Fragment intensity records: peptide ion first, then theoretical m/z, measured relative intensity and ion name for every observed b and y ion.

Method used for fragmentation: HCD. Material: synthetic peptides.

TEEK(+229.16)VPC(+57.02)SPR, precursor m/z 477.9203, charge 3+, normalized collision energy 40
```text
m=175.119 i=370 <y1>
m=231.098 i=390 <b2>
m=272.172 i=150 <y2>
m=308.647 i=70 <y5²⁺>
m=359.204 i=170 <y3>
m=360.140 i=40 <b3>
m=457.263 i=20 <b6²⁺>
m=519.234 i=220 <y4>
m=536.810 i=60 <y7²⁺>
m=601.332 i=90 <y8²⁺>
m=616.287 i=999 <y5>
m=715.356 i=60 <y6>
m=717.398 i=150 <b4>
```

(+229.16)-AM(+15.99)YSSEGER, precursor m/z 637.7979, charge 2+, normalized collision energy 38
```text
m=175.119 i=999 <y1>
m=301.207 i=461 <b1>
m=361.183 i=845 <y3>
m=448.243 i=154 <b2>
m=490.226 i=77 <y4>
m=577.258 i=154 <y5>
m=664.290 i=154 <y6>
m=698.338 i=77 <b4>
m=785.370 i=77 <b5>
m=827.353 i=230 <y7>
m=914.413 i=77 <b6>
```

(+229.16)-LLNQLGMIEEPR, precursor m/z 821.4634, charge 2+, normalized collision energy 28
```text
m=175.119 i=50 <y1>
m=272.172 i=999 <y2>
m=343.254 i=220 <b1>
m=401.214 i=180 <y3>
m=456.338 i=150 <b2>
m=530.257 i=30 <y4>
m=570.381 i=90 <b3>
m=643.341 i=20 <y5>
m=698.440 i=100 <b4>
m=811.524 i=140 <b5>
m=831.403 i=140 <y7>
m=868.545 i=60 <b6>
m=944.487 i=70 <y8>
m=999.586 i=120 <b7>
m=1072.546 i=60 <y9>
m=1112.670 i=60 <b8>
m=1186.589 i=110 <y10>
m=1241.713 i=130 <b9>
m=1299.673 i=110 <y11>
m=1370.755 i=320 <b10>
```

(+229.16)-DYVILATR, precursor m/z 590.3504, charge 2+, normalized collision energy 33
```text
m=175.119 i=999 <y1>
m=276.167 i=80 <y2>
m=345.197 i=599 <b1>
m=347.204 i=110 <y3>
m=418.255 i=20 <y7²⁺>
m=460.288 i=110 <y4>
m=508.260 i=290 <b2>
m=573.372 i=180 <y5>
m=607.329 i=729 <b3>
m=672.440 i=140 <y6>
m=720.413 i=769 <b4>
m=833.497 i=380 <b5>
m=835.504 i=390 <y7>
m=904.534 i=250 <b6>
m=1005.582 i=100 <b7>
```

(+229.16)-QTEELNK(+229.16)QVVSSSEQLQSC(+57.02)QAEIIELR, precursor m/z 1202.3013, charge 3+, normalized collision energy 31
```text
m=175.119 i=465 <y1>
m=288.203 i=477 <y2>
m=358.229 i=227 <b1>
m=417.246 i=295 <y3>
m=530.330 i=295 <y4>
m=588.319 i=182 <b3>
m=643.414 i=352 <y5>
m=651.377 i=238 <b7²⁺>
m=715.406 i=545 <b8²⁺>
m=717.362 i=284 <b4>
m=764.940 i=999 <b9²⁺>
m=814.475 i=829 <b10²⁺>
m=830.446 i=182 <b5>
m=843.493 i=216 <y7>
m=857.991 i=284 <b11²⁺>
m=901.507 i=193 <b12²⁺>
m=945.023 i=125 <b13²⁺>
m=1009.544 i=556 <b14²⁺>
m=1073.573 i=818 <b15²⁺>
m=1130.115 i=624 <b16²⁺>
m=1131.583 i=500 <y9>
m=1152.579 i=170 <y20²⁺>
m=1218.615 i=511 <y10>
m=1346.673 i=443 <y11>
m=1381.705 i=159 <b20²⁺>
m=1417.224 i=238 <b21²⁺>
m=1459.757 i=397 <y12>
m=1481.745 i=204 <b22²⁺>
m=1716.859 i=204 <y14>
```

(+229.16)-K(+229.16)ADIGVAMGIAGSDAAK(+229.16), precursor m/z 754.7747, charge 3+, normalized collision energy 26
```text
m=376.276 i=320 <y1>
m=387.250 i=210 <b3²⁺>
m=443.792 i=60 <b4²⁺>
m=447.313 i=170 <y2>
m=509.790 i=60 <y9²⁺>
m=518.350 i=230 <y3>
m=521.837 i=240 <b6²⁺>
m=557.355 i=519 <b7²⁺>
m=575.310 i=40 <y10²⁺>
m=622.875 i=480 <b8²⁺>
m=633.377 i=150 <y4>
m=651.386 i=939 <b9²⁺>
m=707.928 i=969 <b10²⁺>
m=720.409 i=260 <y5>
m=743.447 i=999 <b11²⁺>
m=745.416 i=380 <y14²⁺>
m=771.958 i=230 <b12²⁺>
m=777.430 i=719 <y6>
m=815.474 i=140 <b13²⁺>
m=838.448 i=50 <y16²⁺>
m=848.468 i=649 <y7>
m=872.987 i=220 <b14²⁺>
m=908.506 i=100 <b15²⁺>
m=944.024 i=150 <b16²⁺>
m=961.552 i=90 <y8>
m=1018.573 i=210 <y9>
m=1113.703 i=80 <b7>
m=1149.614 i=100 <y10>
m=1220.651 i=90 <y11>
m=1414.849 i=50 <b10>
```

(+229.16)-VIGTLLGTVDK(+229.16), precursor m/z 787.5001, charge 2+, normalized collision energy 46
```text
m=329.239 i=999 <b1>
m=376.276 i=649 <y1>
m=442.323 i=280 <b2>
m=491.303 i=170 <y2>
m=499.344 i=340 <b3>
m=590.371 i=70 <y3>
m=600.392 i=460 <b4>
m=691.419 i=40 <y4>
m=713.476 i=190 <b5>
m=748.440 i=140 <y5>
m=826.560 i=70 <b6>
m=861.524 i=70 <y6>
m=883.581 i=50 <b7>
m=974.608 i=30 <y7>
m=984.629 i=20 <b8>
m=1132.677 i=20 <y9>
```

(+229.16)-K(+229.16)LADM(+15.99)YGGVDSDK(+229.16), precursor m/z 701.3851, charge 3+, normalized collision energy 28
```text
m=294.218 i=40 <b1²⁺>
m=350.760 i=40 <b2²⁺>
m=376.276 i=340 <y1>
m=386.278 i=110 <b3²⁺>
m=443.792 i=999 <b4²⁺>
m=491.303 i=50 <y2>
m=517.309 i=150 <b5²⁺>
m=535.272 i=20 <y8²⁺>
m=578.335 i=250 <y3>
m=587.428 i=20 <b1>
m=598.841 i=160 <b6²⁺>
m=627.352 i=150 <b7²⁺>
m=655.863 i=140 <b8²⁺>
m=693.362 i=290 <y4>
m=705.397 i=190 <b9²⁺>
m=762.910 i=180 <b10²⁺>
m=771.549 i=20 <b3>
m=792.430 i=40 <y5>
m=806.426 i=10 <b11²⁺>
m=849.452 i=70 <y6>
m=863.940 i=110 <b12²⁺>
m=886.576 i=30 <b4>
m=906.473 i=110 <y7>
m=1069.536 i=30 <y8>
m=1216.572 i=60 <y9>
```